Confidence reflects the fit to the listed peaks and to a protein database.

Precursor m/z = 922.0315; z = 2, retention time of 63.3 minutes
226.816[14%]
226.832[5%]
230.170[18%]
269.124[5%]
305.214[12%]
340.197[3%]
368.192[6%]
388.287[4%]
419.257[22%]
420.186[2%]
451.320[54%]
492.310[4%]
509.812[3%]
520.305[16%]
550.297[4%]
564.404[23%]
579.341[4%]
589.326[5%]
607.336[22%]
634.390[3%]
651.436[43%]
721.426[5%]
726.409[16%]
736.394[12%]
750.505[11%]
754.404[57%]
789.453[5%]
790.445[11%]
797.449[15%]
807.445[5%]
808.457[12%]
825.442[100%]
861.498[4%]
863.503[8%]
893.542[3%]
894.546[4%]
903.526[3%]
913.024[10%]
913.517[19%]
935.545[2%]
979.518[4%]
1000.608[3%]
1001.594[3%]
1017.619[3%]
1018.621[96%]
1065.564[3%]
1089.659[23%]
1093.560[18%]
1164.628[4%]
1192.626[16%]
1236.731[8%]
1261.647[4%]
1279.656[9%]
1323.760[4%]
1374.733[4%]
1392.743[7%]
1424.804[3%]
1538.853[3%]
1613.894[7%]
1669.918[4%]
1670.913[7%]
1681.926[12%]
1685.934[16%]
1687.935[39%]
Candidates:
1. (tmtpro)-NTSFAPGNVSIK(tmtpro), 99%
PTMs: a TMTpro tag on the N-terminus and a TMTpro tag on K12 | Chemical formula: C70[13C]14H137N17[15N]4O24 | Explained intensity: 76% | Order taken from the database: P6-G7
Ions assigned:
  269.124 internal PGN
  305.214 whole tag
  368.192 internal PGNV
  419.257 b1
  451.320 y1
  492.310 a2
  509.812 y7(2+)
  520.305 b2
  564.404 y2
  579.341 a3
  589.326 b3-18
  607.336 b3
  651.436 y3
  726.409 a4
  736.394 b4-18
  750.505 y4
  754.404 b4
  797.449 a5
  825.442 b5
  913.024 p-18(2+)
  913.517 p-17(2+)
  979.518 b7
  1000.608 y7-18
  1001.594 y7-17
  1018.621 y7
  1065.564 a8
  1089.659 y8
  1093.560 b8
  1164.628 a9
  1192.626 b9
  1236.731 y9
  1261.647 b10-18
  1279.656 b10
  1323.760 y10
  1374.733 b11-18
  1392.743 b11
  1424.804 y11

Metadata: Digestion protease: trypsin. Run on Orbitrap Fusion Lumos.